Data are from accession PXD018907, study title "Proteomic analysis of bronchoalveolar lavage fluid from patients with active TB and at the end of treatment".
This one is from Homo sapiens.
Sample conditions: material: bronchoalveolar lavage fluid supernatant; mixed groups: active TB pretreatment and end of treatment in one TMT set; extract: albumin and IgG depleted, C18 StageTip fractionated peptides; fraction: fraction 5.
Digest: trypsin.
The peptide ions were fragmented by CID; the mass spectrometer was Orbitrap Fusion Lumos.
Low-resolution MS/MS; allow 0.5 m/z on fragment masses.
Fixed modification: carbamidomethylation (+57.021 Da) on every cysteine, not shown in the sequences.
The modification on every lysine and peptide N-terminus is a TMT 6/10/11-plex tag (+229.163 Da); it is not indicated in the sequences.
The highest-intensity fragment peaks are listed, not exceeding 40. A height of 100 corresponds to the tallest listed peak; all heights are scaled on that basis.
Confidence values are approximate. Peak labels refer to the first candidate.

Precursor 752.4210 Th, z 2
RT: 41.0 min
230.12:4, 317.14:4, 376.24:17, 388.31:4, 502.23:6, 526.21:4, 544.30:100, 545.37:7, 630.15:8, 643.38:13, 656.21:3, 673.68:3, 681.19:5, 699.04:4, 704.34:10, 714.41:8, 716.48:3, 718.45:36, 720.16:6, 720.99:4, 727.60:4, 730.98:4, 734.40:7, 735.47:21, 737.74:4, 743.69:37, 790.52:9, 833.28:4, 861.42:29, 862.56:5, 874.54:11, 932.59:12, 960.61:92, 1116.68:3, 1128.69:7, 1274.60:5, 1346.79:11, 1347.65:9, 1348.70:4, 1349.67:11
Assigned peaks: y1 (376.24); y3 (544.30); y4 (643.38); y5 (714.41); y6 (874.54); y8 (1116.68); b1 (317.14); b2 (388.31); b3 (502.23); b4 (630.15); b5 (790.52); b6 (861.42); b7 (960.61); b9 (1128.69); parent-H2O²⁺ (743.69); y3 M+1 (545.37); b6 M+1 (862.56)
Call: SANQCAVPAK (confident, 99%)
Precursor error: -0.4 ppm; Taxon: Homo sapiens; Neutral mass: 1502.827 Da; Specificity: one end was not made by the enzyme; Order not fixed by the main ion series: P8-A9